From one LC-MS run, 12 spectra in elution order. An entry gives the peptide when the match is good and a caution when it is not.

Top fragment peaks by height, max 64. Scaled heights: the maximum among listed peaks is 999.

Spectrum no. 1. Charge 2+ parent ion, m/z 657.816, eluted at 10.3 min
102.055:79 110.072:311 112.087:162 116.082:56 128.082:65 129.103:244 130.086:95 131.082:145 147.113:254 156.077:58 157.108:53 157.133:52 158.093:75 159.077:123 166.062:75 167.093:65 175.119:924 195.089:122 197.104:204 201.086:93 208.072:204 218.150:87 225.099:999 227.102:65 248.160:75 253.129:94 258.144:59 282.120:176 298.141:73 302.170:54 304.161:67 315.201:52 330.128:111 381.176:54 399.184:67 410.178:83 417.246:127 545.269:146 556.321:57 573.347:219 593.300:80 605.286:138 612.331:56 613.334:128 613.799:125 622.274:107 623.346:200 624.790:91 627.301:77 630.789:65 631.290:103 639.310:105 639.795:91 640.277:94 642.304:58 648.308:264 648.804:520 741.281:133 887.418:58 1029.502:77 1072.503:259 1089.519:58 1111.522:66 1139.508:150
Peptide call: SHGQSEDRLER as its M+1 isotope (0.99)
Chemical formula: C51H84N20O21
Calculated mass: 1312.6120 Da
Explained intensity: 60%
Bond coverage: 8 of 10
Matched peaks: 175.119 [y(1)] | 304.161 [y(2)] | 417.246 [y(3)] | 573.347 [y(4)] | 545.269 [y(9)(2+)] | 613.799 [y(10)(2+)] | 225.099 [b(2)] | 282.120 [b(3)] | 410.178 [b(4)] | 741.281 [b(7)] | 1139.508 [b(10)] | 157.108 [y(1)-18] | 158.093 [y(1)-17] | 556.321 [y(4)-17] | 887.418 [y(7)-17] | 1072.503 [y(9)-17] | 605.286 [y(10)-17(2+)] | 197.104 [a(2)] | 648.308 [precursor-18(2+)] | 648.804 [precursor-17(2+)] | 167.093 [int. HG-28] | 195.089 [int. HG] | 102.055 [imm(E)] | 110.072 [imm(H)] | 112.087 [imm(R-17)]

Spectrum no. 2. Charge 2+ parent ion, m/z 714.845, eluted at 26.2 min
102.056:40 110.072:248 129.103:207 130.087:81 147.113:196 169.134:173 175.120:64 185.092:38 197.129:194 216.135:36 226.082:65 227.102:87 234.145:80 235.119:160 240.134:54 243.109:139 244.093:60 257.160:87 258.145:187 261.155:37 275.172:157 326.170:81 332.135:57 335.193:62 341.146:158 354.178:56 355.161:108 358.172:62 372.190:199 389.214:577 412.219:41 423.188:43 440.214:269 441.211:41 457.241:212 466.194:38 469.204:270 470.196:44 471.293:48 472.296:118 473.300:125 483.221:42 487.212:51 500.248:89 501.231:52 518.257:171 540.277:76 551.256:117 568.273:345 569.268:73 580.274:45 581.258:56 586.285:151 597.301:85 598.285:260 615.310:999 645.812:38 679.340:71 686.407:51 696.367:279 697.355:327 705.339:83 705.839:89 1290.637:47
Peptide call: HPDNLNSVSETSK as its M+1 isotope (0.85) or something unlisted (0.15)
Chemical formula: C58H94N18O24
Calculated mass: 1426.6688 Da
Explained intensity: 16%
Bond coverage: 5 of 12
Matched peaks: 147.113 [y(1)] | 234.145 [y(2)] | 335.193 [y(3)] | 645.812 [y(12)(2+)] | 235.119 [b(2)] | 129.103 [y(1)-18] | 130.087 [y(1)-17] | 216.135 [y(2)-18] | 332.135 [b(3)-18] | 705.339 [precursor-18(2+)] | 102.056 [imm(E)] | 110.072 [imm(H)] | 705.839 [precursor-18(2+) M+1]

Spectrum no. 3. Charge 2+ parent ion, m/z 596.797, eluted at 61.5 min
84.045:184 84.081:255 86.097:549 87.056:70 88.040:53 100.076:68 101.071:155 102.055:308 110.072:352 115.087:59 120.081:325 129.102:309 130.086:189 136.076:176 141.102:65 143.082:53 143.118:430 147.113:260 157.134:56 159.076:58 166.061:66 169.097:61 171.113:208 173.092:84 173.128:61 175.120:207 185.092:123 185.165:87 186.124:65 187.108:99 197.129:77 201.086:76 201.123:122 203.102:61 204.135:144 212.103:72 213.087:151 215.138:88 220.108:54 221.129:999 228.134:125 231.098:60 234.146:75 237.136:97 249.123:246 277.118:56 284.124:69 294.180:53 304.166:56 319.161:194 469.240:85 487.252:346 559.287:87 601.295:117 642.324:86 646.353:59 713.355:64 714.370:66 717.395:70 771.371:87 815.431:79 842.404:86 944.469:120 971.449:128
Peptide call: TFETINPAN[Deamidated]GK (0.99)
Chemical formula: C52H81N13O19
Calculated mass: 1191.5772 Da
Explained intensity: 63%
Bond coverage: 8 of 10
Matched peaks: 147.113 [y(1)] | 204.135 [y(2)] | 319.161 [y(3)] | 487.252 [y(5)] | 601.295 [y(6)] | 714.370 [y(7)] | 815.431 [y(8)] | 944.469 [y(9)] | 249.123 [b(2)] | 129.102 [y(1)-18] | 130.086 [y(1)-17] | 186.124 [y(2)-18] | 187.108 [y(2)-17] | 971.449 [b(9)-18] | 221.129 [a(2)] | 141.102 [int. PA-28] | 169.097 [int. PA] | 197.129 [int. TI-18] | 203.102 [int. ET-28] | 212.103 [int. NP] | 213.087 [int. ET-18] | 215.138 [int. TI] | 228.134 [int. IN] | 231.098 [int. ET] | 277.118 [int. FE] | 284.124 [int. PAN[Deamidated]] | 84.045 [imm(E-18)] | 84.081 [imm(K-17)] | 86.097 [imm(L/I)] | 87.056 [imm(N)] | 102.055 [imm(E)] | 120.081 [imm(F)]

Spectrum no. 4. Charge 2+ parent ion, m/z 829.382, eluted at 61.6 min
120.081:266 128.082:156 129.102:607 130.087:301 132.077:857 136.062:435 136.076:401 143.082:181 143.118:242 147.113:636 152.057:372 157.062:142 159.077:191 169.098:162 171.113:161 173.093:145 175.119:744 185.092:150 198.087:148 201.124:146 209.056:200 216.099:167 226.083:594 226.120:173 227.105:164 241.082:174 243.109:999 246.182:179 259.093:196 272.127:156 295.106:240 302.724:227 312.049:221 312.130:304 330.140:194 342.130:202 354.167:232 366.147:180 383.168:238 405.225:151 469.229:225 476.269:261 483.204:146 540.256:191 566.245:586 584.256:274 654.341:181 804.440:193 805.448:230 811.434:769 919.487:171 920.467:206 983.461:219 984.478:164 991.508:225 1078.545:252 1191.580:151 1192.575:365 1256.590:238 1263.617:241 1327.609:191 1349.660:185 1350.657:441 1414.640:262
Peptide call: NQSANSADSQLAFM[Oxidation]R as its M+2 isotope (0.70) or NQSAN[Deamidated]SADSQLAFM[Oxidation]R as its M+1 isotope (0.05) or something unlisted (0.25)
Matched peaks for the leading candidate: 175.119 [y(1)] | 469.229 [y(3)] | 540.256 [y(4)] | 983.461 [y(8)] | 243.109 [b(2)] | 330.140 [b(3)] | 405.225 [y(3)-64] | 804.440 [y(7)-64] | 1191.580 [y(11)-64] | 226.083 [b(2)-17] | 312.130 [b(3)-18] | 383.168 [b(4)-18] | 366.147 [int. AFM[Oxidation]] | 120.081 [imm(F)] | 805.448 [y(7)-64 M+1] | 1192.575 [y(11)-64 M+1]

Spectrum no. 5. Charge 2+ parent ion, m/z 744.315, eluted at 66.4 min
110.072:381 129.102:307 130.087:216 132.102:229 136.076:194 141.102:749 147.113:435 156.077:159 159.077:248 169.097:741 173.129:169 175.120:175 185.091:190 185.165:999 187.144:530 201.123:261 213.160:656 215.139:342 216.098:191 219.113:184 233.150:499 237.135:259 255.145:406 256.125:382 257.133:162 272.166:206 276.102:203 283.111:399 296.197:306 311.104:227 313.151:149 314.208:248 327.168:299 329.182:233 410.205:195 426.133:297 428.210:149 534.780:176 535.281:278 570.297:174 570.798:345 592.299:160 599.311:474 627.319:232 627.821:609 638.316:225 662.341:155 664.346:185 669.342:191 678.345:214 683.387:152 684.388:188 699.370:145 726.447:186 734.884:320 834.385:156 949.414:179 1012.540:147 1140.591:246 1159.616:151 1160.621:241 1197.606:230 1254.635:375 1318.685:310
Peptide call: M[Oxidation]YDIDGN[Deamidated]GTIDEK (0.75) or something unlisted (0.25)
Matched peaks: 147.113 [y(1)] | 662.341 [y(6)] | 834.385 [y(8)] | 949.414 [y(9)] | 311.104 [b(2)] | 426.133 [b(3)] | 129.102 [y(1)-18] | 130.087 [y(1)-17] | 283.111 [a(2)] | 136.076 [imm(Y)]

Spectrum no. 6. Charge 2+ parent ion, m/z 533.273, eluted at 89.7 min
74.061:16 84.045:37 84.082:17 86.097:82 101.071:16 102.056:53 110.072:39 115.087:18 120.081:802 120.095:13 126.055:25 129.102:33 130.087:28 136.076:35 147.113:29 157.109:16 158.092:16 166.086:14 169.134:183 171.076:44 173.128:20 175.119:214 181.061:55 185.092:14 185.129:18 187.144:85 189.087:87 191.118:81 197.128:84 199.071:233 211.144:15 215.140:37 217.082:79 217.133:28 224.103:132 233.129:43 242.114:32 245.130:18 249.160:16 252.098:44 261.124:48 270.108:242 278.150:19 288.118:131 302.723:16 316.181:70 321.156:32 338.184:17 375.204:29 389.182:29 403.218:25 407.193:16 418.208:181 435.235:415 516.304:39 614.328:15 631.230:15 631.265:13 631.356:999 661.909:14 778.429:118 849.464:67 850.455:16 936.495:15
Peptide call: ESAFPVPYR (0.99)
Chemical formula: C50H72N12O14
Calculated mass: 1064.5291 Da
Explained intensity: 79%
Bond coverage: 7 of 8
Matched peaks: 175.119 [y(1)] | 338.184 [y(2)] | 435.235 [y(3)] | 631.356 [y(5)] | 316.181 [y(5)(2+)] | 778.429 [y(6)] | 849.464 [y(7)] | 936.495 [y(8)] | 217.082 [b(2)] | 288.118 [b(3)] | 157.109 [y(1)-18] | 158.092 [y(1)-17] | 321.156 [y(2)-17] | 418.208 [y(3)-17] | 614.328 [y(5)-17] | 199.071 [b(2)-18] | 270.108 [b(3)-18] | 102.056 [a(1)] | 189.087 [a(2)] | 169.134 [int. PV-28] | 197.128 [int. PV] | 217.133 [int. FP-28] | 233.129 [int. PY-28] | 245.130 [int. FP] | 261.124 [int. PY] | 84.045 [imm(E-18)] | 120.081 [imm(F)] | 136.076 [imm(Y)]

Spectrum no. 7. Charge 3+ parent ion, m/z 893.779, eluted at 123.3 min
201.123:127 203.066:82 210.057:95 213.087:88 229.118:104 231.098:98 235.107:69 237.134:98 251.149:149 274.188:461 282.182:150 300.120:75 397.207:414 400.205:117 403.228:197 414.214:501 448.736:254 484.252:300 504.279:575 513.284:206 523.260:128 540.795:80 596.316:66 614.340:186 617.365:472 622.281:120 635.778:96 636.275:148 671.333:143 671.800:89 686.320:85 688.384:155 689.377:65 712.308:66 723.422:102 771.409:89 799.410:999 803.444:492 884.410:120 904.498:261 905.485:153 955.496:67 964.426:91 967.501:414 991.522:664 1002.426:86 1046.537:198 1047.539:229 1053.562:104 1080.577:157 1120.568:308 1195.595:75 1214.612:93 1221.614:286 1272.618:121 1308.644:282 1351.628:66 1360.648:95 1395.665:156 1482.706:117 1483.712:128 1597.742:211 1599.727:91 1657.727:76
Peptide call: LYHVTGQPAIDSSSTESTWITEVR as its M+2 isotope (0.99)
Chemical formula: C117H181N31O41
Calculated mass: 2676.3031 Da
Explained intensity: 74%
Bond coverage: 19 of 23
Matched peaks: 274.188 [y(2)] | 403.228 [y(3)] | 504.279 [y(4)] | 617.365 [y(5)] | 803.444 [y(6)] | 904.498 [y(7)] | 991.522 [y(8)] | 1120.568 [y(9)] | 1221.614 [y(10)] | 1308.644 [y(11)] | 1395.665 [y(12)] | 1482.706 [y(13)] | 1597.742 [y(14)] | 414.214 [b(3)] | 513.284 [b(4)] | 614.340 [b(5)] | 799.410 [b(7)] | 400.205 [b(7)(2+)] | 448.736 [b(8)(2+)] | 967.501 [b(9)] | 484.252 [b(9)(2+)] | 1080.577 [b(10)] | 540.795 [b(10)(2+)] | 1195.595 [b(11)] | 596.316 [b(5)-18] | 201.123 [int. VT] | 203.066 [int. DS] | 213.087 [int. TE-18] | 229.118 [int. ID] | 231.098 [int. TE] | 237.134 [int. HV] | 282.182 [int. PAI] | 397.207 [int. PAID] | 1483.712 [y(13) M+1]

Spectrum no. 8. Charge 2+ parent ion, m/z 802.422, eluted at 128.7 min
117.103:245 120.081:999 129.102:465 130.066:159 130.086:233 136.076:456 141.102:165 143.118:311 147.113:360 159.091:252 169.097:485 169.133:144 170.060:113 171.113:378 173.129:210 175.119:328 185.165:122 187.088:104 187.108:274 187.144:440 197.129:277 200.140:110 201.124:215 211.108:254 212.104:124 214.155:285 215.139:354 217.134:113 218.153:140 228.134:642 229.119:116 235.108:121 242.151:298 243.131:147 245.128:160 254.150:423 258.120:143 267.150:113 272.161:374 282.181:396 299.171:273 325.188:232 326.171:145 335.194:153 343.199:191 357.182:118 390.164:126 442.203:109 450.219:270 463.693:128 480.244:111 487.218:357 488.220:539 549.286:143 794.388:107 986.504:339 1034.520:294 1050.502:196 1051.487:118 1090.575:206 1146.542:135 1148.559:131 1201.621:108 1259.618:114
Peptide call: QLTINPENTIFDAK (0.99)
Chemical formula: C71H114N18O24
Calculated mass: 1602.8253 Da
Explained intensity: 27%
Bond coverage: 7 of 13
Matched peaks: 147.113 [y(1)] | 218.153 [y(2)] | 480.244 [y(4)] | 1034.520 [y(9)] | 1148.559 [y(10)] | 242.151 [b(2)] | 343.199 [b(3)] | 129.102 [y(1)-18] | 130.086 [y(1)-17] | 200.140 [y(2)-18] | 201.124 [y(2)-17] | 325.188 [b(3)-18] | 326.171 [b(3)-17] | 214.155 [a(2)] | 120.081 [imm(F)]

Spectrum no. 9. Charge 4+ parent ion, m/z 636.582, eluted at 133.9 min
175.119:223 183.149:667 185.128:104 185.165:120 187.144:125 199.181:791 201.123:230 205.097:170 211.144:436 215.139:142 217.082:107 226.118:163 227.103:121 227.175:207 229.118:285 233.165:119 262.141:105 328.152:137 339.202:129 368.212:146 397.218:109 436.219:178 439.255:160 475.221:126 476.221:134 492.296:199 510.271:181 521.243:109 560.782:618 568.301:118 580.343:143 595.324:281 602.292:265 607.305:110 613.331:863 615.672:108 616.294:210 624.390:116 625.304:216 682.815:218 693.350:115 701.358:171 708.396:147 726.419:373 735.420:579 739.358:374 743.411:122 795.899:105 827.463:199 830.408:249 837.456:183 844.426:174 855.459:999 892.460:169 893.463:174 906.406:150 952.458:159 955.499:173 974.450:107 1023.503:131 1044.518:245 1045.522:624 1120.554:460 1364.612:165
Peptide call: ELRVDIEPIIDEPASFYRHDK as its M+1 isotope (0.99)
Chemical formula: C114H176N30O36
Calculated mass: 2541.2864 Da
Explained intensity: 39%
Bond coverage: 11 of 20
Matched peaks: 262.141 [y(2)] | 952.458 [y(7)] | 1023.503 [y(8)] | 1120.554 [y(9)] | 560.782 [y(9)(2+)] | 625.304 [y(10)(2+)] | 682.815 [y(11)(2+)] | 739.358 [y(12)(2+)] | 795.899 [y(13)(2+)] | 844.426 [y(14)(2+)] | 613.331 [b(5)] | 726.419 [b(6)] | 855.459 [b(7)] | 616.294 [y(10)-18(2+)] | 595.324 [b(5)-18] | 215.139 [a(2)] | 827.463 [a(7)] | 439.255 [int. PIID] | 568.301 [int. PIIDE]

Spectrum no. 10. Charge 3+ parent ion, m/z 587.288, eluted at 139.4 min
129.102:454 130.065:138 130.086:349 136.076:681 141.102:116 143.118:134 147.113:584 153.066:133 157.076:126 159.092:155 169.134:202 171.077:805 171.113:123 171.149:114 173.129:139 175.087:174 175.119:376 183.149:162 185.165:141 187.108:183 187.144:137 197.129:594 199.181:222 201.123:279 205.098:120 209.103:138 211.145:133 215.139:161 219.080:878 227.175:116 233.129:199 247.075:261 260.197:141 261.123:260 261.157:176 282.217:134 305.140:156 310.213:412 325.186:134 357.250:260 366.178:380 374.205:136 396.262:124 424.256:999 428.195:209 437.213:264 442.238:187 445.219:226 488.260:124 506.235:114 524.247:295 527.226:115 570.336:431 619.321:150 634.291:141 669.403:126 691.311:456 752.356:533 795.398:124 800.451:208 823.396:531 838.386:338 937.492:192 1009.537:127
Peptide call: DLHASLDAVFGGNW[Oxidation]NK (0.70) or something unlisted (0.30)
Matched peaks: 147.113 [y(1)] | 261.157 [y(2)] | 634.291 [y(5)] | 691.311 [y(6)] | 838.386 [y(7)] | 366.178 [b(3)] | 437.213 [b(4)] | 524.247 [b(5)] | 752.356 [b(7)] | 823.396 [b(8)] | 129.102 [y(1)-18] | 130.086 [y(1)-17] | 445.219 [y(3)-18] | 506.235 [b(5)-18] | 619.321 [b(6)-18] | 201.123 [a(2)] | 795.398 [a(8)] | 159.092 [imm(W)]

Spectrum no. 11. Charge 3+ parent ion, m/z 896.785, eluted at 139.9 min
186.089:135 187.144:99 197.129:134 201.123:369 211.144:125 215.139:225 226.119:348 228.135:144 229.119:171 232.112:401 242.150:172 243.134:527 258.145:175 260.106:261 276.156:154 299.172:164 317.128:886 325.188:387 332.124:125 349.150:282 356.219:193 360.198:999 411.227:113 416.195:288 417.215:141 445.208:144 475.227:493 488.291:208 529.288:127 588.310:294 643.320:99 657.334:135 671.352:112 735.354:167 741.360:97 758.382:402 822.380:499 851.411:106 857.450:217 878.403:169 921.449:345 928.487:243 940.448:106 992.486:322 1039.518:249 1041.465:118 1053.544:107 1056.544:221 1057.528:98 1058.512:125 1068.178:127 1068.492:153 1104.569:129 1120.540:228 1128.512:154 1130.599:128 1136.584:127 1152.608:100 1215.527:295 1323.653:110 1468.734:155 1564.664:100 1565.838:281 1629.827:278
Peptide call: no confident match

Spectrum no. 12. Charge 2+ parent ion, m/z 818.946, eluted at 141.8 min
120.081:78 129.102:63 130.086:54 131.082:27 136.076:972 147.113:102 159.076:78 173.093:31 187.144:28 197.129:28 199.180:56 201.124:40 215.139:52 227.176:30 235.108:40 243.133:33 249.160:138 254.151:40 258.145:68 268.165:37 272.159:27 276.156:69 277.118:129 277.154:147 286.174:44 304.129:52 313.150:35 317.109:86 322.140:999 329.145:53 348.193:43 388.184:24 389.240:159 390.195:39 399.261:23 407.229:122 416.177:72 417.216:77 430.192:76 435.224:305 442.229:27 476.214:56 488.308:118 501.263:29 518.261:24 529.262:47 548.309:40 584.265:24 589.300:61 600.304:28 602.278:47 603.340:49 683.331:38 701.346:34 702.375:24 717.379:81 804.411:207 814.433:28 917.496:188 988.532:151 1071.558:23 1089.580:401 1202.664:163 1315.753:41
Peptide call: SAYLITALSNDVLEK (0.99)
Chemical formula: C73H121N17O25
Calculated mass: 1635.8720 Da
Explained intensity: 88%
Bond coverage: 13 of 14
Matched peaks: 147.113 [y(1)] | 276.156 [y(2)] | 389.240 [y(3)] | 488.308 [y(4)] | 603.340 [y(5)] | 717.379 [y(6)] | 804.411 [y(7)] | 917.496 [y(8)] | 988.532 [y(9)] | 1089.580 [y(10)] | 1202.664 [y(11)] | 1315.753 [y(12)] | 159.076 [b(2)] | 322.140 [b(3)] | 435.224 [b(4)] | 548.309 [b(5)] | 129.102 [y(1)-18] | 130.086 [y(1)-17] | 258.145 [y(2)-18] | 304.129 [b(3)-18] | 417.216 [b(4)-18] | 131.082 [a(2)] | 407.229 [a(4)] | 173.093 [int. TA] | 187.144 [int. IT-28] | 197.129 [int. IT-18] | 199.180 [int. LI-28] | 201.124 [int. LS] | 215.139 [int. IT] | 227.176 [int. LI] | 235.108 [int. AY] | 243.133 [int. LE] | 249.160 [int. YL-28] | 254.151 [int. ALS-18] | 268.165 [int. ITA-18] | 272.159 [int. ALS] | 277.154 [int. YL] | 286.174 [int. ITA] | 317.109 [int. SND] | 329.145 [int. NDV] | 348.193 [int. AYL] | 399.261 [int. LITA] | 416.177 [int. SNDV] | 430.192 [int. LSND] | 442.229 [int. NDVL] | 136.076 [imm(Y)]

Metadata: The study's record names Caenorhabditis elegans and Homo sapiens. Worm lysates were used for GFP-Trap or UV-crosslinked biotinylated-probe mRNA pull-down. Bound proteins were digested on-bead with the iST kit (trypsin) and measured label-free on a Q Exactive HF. Digestion of the proteins employed trypsin. Recorded with HCD fragmentation (instrument: Q Exactive HF).